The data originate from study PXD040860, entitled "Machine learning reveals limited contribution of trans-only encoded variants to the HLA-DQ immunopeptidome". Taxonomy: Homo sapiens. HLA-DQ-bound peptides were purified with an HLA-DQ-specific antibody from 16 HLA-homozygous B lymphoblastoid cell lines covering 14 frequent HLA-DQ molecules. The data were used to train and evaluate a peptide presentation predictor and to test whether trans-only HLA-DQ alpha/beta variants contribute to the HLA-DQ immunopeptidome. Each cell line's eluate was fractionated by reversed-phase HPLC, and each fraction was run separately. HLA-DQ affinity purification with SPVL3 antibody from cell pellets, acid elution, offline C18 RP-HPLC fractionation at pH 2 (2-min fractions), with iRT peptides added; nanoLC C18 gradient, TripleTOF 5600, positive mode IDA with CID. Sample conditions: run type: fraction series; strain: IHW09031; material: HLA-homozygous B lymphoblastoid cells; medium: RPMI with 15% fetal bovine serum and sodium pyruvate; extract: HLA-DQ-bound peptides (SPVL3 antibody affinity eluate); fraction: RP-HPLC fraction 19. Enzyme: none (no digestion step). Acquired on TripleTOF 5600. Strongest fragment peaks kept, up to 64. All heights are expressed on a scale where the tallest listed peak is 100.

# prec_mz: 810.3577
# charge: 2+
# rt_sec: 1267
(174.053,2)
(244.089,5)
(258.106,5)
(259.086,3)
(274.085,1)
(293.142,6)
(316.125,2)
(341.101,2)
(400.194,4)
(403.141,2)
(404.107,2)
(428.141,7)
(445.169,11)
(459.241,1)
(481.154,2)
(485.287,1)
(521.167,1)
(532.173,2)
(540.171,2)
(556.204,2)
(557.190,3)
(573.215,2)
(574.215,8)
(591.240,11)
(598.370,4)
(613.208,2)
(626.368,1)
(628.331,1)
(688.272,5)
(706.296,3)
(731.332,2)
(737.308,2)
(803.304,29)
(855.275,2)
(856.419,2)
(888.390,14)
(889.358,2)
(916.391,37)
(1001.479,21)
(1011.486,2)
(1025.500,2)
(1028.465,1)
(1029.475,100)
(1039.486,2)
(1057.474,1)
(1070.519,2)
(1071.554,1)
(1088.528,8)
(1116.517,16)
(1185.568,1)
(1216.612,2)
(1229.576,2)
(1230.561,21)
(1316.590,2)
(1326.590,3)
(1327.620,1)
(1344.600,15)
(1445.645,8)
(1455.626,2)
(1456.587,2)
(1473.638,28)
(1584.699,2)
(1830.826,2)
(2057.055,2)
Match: DSNQENDLLWEEK
Estimated confidence: 40%
Alternative assignments: GGEERKAEGGEEDSLG (20%)
Another sequence also explains some of the peaks.
Explained peaks, taking the likeliest candidate: [(428.14, "b4-NH3+"), (445.17, "b4+"), (556.20, "b5-H2O+"), (557.19, "b5-NH3+"), (574.22, "b5+"), (688.27, "b6+"), (803.30, "b7+"), (888.39, "a8+"), (916.39, "b8+"), (1001.48, "a9+"), (1011.49, "b9-H2O+"), (1029.48, "b9+"), (1316.59, "a11+"), (1326.59, "b11-H2O+"), (1327.62, "b11-NH3+"), (1344.60, "b11+"), (1445.65, "a12+"), (1455.63, "b12-H2O+"), (1456.59, "b12-NH3+"), (1473.64, "b12+")]